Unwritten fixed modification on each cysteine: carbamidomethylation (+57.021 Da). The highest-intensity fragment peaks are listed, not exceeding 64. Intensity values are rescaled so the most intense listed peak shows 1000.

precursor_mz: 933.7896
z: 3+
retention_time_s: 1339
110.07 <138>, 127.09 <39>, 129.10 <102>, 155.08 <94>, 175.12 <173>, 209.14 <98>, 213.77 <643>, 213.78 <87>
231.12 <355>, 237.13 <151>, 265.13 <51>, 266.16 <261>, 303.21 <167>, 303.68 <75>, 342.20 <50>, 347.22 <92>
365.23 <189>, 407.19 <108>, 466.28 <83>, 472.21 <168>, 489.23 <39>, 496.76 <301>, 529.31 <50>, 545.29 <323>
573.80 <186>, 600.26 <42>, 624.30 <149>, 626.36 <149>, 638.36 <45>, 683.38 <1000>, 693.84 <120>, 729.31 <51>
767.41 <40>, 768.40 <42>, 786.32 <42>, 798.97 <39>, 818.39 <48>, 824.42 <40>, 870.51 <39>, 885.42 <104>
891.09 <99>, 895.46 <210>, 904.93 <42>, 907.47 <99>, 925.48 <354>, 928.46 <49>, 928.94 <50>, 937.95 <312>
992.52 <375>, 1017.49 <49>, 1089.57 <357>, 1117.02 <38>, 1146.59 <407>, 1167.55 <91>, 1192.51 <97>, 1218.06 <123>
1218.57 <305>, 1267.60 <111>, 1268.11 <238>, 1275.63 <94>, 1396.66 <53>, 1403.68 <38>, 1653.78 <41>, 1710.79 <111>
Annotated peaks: 110.07 [immonium H], 127.09 [int PG-CO], 155.08 [int PG], 175.12 [y(1)], 209.14 [int HV-CO], 237.13 [int HV], 266.16 [b(2)], 303.21 [y(2)], 342.20 [y(6)++], 347.22 [b(3)-H2O], 365.23 [b(3)], 407.19 [int PPPD], 466.28 [b(4)], 472.21 [int PGTTD], 496.76 [y(9)++], 529.31 [y(4)], 545.29 [y(10)++], 573.80 [y(11)++], 600.26 [int PGTTDQ], 626.36 [y(5)], 638.36 [b(6)], 683.38 [y(6)], 693.84 [y(13)-NH3++], 767.41 [b(7)], 824.42 [b(8)], 891.09 [y(26)+++], 895.46 [y(8)], 907.47 [b(9)-H2O], 925.48 [b(9)], 928.94 [y(18)-H2O++], 937.95 [y(18)++], 992.52 [y(9)], 1089.57 [y(10)], 1117.02 [y(22)++], 1146.59 [y(11)], 1167.55 [y(23)++], 1218.06 [y(24)++], 1218.57 [y(24)++ M+1], 1267.60 [y(25)++], 1268.11 [y(25)++ M+1], 1275.63 [y(12)], 1396.66 [b(14)], 1653.78 [b(16)], 1710.79 [b(17)]
First choice: KHVTTAEGTPGTTDQEGPPPDGPPEKR
Match confidence: very strong
Close rivals: none
Theoretical neutral mass: 2798.3471 Da
Intensity explained: 78%
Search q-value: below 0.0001
Species: Homo sapiens
Precursor neutral mass: 2798.347 Da
Stretches of unproven order: P10-D14, P20-D21, P24-E25

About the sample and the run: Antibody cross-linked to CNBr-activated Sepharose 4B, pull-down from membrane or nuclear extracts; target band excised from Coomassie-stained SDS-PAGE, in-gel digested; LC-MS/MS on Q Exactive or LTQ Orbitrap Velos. Conditions of this sample: material: SDS-PAGE gel band of immunoprecipitate; treatment: immunoprecipitation with monoclonal antibody; extract: antibody pull-down, in-gel digest. The proteins had been digested by trypsin. Tandem mass spectra were obtained by HCD.